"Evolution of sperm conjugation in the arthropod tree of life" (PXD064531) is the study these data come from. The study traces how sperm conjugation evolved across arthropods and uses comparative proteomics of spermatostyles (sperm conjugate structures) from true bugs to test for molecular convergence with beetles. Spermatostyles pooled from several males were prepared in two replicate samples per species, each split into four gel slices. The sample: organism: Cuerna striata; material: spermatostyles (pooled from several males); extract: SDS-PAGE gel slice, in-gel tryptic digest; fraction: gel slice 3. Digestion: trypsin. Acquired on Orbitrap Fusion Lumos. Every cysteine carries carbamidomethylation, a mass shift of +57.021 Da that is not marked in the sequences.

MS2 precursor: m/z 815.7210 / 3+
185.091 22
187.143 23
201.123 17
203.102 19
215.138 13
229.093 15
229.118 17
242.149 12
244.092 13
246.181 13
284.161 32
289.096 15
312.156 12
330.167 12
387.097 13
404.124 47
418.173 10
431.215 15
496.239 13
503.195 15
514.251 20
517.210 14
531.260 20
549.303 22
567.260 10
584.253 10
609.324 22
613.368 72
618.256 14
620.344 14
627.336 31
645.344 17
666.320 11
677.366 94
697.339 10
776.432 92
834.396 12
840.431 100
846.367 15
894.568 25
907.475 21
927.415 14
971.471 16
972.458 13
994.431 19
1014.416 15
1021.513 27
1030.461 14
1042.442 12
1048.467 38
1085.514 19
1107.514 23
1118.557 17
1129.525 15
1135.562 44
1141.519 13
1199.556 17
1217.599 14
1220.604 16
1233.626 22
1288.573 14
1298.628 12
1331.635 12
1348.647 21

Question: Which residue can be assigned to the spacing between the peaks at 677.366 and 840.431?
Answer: Gap: 163.065 | Match: tyrosine (Y) | Residue mass: 163.063

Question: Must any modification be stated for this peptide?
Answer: Yes: oxidation on M19.

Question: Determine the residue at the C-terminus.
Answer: Lysine, K.

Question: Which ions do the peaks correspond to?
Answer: y2 = 246.181, y6 = 620.344, y7 = 677.366, y8 = 840.431, y9 = 971.471, y10 = 1085.514, y11 = 1199.556, y12 = 1298.628, b2 = 203.102, b4 = 431.215, b6 = 645.344, b9 = 1048.467, y7-CH4SO = 613.368, y8-CH4SO = 776.432, y9-CH4SO = 907.475, y10-CH4SO = 1021.513, y11-CH4SO = 1135.562, b2-H2O = 185.091, b3-H2O = 284.161, b5-H2O = 514.251, b6-H2O = 627.336, b9-H2O = 1030.461, b10-H2O = 1129.525, internal TVE-H2O = 312.156, internal TVE = 330.167, internal CQD = 404.124, internal CQDV = 503.195, internal LCQD = 517.210

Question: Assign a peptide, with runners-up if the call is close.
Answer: TTVETLCQDVVNNMYGGGM(+15.99)IVK
How sure: 99%

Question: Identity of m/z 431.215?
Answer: The ion b4 accounts for m/z 431.215: the first 4 residues (TTVE), charge 1+.